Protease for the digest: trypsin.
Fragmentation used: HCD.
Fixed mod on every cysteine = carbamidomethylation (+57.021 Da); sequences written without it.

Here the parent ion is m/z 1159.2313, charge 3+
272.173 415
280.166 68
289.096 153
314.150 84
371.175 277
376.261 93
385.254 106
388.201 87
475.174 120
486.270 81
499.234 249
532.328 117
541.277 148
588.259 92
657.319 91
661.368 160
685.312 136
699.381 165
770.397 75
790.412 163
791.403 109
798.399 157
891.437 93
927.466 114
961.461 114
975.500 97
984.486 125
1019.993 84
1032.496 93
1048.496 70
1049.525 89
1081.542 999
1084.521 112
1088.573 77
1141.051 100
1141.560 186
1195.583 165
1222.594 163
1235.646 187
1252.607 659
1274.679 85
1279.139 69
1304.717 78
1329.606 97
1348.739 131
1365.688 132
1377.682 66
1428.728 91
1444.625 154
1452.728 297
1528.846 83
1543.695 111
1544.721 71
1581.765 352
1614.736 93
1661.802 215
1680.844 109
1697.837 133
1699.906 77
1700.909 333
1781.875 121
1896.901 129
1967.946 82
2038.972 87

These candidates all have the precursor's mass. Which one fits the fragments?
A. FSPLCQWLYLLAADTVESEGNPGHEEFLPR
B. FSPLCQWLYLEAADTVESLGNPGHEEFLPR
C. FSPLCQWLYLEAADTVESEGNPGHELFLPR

B.

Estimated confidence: 99%
Peak identities:
272.173  y2
289.096  internal CQ
314.150  b3-H2O
371.175  internal PLC
385.254  y3
475.174  internal CQW
499.234  internal PLCQ
532.328  y4
541.277  y9++
588.259  internal LCQW
661.368  y5
685.312  internal PLCQW
790.412  y6
798.399  internal PLCQWL
891.437  y16++
927.466  y7
984.486  y8
1019.993  y19++
1032.496  b8
1081.542  y9
1084.521  y20++
1141.051  y21++
1141.560  y21++ M+1
1195.583  b9
1222.594  y22++
1252.607  y11
1279.139  y23++
1365.688  y12
1452.728  y13
1581.765  y14
1680.844  y15
1781.875  y16
1896.901  y17
1967.946  y18
2038.972  y19